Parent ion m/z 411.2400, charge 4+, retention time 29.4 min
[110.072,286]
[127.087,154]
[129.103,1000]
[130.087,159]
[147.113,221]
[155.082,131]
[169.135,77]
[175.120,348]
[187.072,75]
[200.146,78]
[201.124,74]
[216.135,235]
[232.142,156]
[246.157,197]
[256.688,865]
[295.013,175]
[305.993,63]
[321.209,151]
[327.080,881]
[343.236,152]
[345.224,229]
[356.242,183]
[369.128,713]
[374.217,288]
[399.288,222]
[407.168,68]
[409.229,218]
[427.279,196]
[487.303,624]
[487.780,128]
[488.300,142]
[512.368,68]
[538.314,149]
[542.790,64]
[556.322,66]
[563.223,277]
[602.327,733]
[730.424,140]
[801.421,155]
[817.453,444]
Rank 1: RKAALEGVSKDLQAR, very strong
PTMs: none | Cleavages seen: 9 of 14 | Measured neutral mass: 1640.931 Da
Fragment ions:
602.33 → y5
487.30 → y4
817.45 → y7
175.12 → y1
374.22 → y3
409.23 → y7^2
246.16 → y2
427.28 → b4
356.24 → b3
730.42 → y6
542.79 → y10-H2O^2

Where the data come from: Species sampled: Homo sapiens. Protein digestion was performed with trypsin. Precursors were fragmented using HCD.